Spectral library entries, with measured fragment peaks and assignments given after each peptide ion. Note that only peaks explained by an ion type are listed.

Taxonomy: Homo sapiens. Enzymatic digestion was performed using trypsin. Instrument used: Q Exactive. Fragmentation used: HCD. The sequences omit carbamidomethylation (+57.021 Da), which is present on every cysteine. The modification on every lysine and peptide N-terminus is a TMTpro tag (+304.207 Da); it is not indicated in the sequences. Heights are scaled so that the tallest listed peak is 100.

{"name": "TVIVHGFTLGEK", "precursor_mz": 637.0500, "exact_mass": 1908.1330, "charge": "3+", "mzs": [110.07, 120.08, 167.09, 177.10, 195.09, 205.10, 209.14, 237.13, 288.13, 294.16, 305.21, 306.14, 319.19, 342.16, 378.27, 406.26, 427.77, 451.32, 456.28, 477.33, 487.32, 505.33, 529.82, 571.34, 580.36, 590.42, 596.84, 618.41, 689.49, 717.48, 750.47, 826.54, 833.51, 851.51, 854.54, 911.56, 998.58, 1055.60, 1192.66], "intensities": [100, 5, 3, 2, 15, 2, 1, 3, 2, 4, 7, 2, 31, 3, 1, 15, 17, 16, 23, 4, 4, 39, 3, 7, 6, 6, 1, 67, 5, 60, 10, 1, 1, 7, 2, 1, 2, 5, 1], "assignment": ["imm H", "imm F", "internal HG-CO", "internal GF-CO", "internal HG", "internal GF", "internal VH-CO", "internal VH", "internal GFT-H2O", "internal VHG", "tag ion", "internal GFT", "y3^2+", "internal HGF", "a1", "b1", "b5^2+", "y1", "b6^2+", "a2", "b2-H2O", "b2", "b7^2+", "b8-H2O^2+", "y2", "a3", "y8^2+", "b3", "a4", "b4", "y4", "a5", "y5-H2O", "y5", "b5", "b6", "y6", "y7", "y8"]}
Probability correct: 99%